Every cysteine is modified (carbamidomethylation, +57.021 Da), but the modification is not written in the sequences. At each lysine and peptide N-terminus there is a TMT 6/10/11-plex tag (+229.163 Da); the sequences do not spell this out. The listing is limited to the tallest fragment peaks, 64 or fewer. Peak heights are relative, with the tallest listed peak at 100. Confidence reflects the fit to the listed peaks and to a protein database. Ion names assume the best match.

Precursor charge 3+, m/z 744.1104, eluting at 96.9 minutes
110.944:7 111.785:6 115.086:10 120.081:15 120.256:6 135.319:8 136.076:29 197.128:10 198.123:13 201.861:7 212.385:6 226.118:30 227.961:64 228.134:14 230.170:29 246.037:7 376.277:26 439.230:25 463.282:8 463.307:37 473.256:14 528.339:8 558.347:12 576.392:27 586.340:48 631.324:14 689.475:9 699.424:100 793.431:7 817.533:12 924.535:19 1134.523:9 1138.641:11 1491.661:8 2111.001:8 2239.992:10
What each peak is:
376.277	y1
463.307	y2
576.392	y3
689.475	y4
817.533	y5
473.256	b2
586.340	b3
699.424	b4
924.535	b6
558.347	a3
198.123	int(PQ-CO)
226.118	int(PQ)
228.134	int(NI)
439.230	int(PQVN)
136.076	Imm-Y
230.170	cleaved tag
Top candidate: ENIIPQVNLYQLLSK, secure
PTMs: only the fixed ones
Monoisotopic mass: 2229.3138 Da
Mass error: -2.0 ppm
Share of listed intensity explained: 66%
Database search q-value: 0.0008
Protein: Ubiquitin carboxyl-terminal hydrolase 39 (Usp39, Q9VWP1)
Position in protein: 341-355
Measured neutral mass: 2229.309 Da

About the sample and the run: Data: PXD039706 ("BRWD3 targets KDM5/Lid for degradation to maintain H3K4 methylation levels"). The sample derives from Drosophila melanogaster. Experimental condition: material: embryos; time: 18-24 h after egg laying; extract: anti-HA immunoprecipitation; mixed conditions: BRWD3-HA IP and Oregon-R control IP, 3 replicates each. Proteolysis was carried out with trypsin. MS instrument: Orbitrap Fusion | fragmentation: HCD.